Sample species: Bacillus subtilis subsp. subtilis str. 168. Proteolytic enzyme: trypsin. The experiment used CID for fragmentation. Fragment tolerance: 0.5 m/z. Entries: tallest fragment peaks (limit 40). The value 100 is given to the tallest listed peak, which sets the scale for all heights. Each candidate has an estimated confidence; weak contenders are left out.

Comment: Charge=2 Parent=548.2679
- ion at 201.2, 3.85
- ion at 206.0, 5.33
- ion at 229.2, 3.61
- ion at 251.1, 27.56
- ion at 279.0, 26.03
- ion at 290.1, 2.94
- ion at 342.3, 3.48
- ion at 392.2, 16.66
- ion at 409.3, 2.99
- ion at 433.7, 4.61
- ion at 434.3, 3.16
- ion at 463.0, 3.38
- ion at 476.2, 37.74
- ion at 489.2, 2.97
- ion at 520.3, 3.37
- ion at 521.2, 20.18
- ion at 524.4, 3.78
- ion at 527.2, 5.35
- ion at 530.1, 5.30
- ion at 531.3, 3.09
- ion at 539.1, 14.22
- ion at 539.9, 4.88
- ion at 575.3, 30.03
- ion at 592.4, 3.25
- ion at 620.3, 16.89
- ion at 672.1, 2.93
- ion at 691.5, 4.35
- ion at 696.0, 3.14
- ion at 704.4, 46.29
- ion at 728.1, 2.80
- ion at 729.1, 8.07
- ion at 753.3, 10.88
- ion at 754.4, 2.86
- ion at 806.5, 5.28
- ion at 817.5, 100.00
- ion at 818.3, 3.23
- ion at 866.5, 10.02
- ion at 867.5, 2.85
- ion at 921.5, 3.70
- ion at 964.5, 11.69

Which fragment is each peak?
m/z 251.1: a2
m/z 279.0: b2
m/z 290.1: y2
m/z 392.2: b3
m/z 409.3: y6²⁺
m/z 476.2: y3
m/z 521.2: b4
m/z 539.1: p-H2O²⁺
m/z 575.3: y4
m/z 592.4: a5
m/z 620.3: b5
m/z 704.4: y5
m/z 806.5: b6
m/z 817.5: y6
m/z 818.3: y6+i
m/z 921.5: b7
m/z 964.5: y7

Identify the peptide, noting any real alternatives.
{"MFLEVWDR": "99%"}

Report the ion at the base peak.
At m/z 817.5 the ion is y6, which denotes the last 6 residues (LEVWDR), charge 1+.

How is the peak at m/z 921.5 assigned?
m/z 921.5 is labelled b7, which refers to the first 7 residues (MFLEVWD), charge 1+.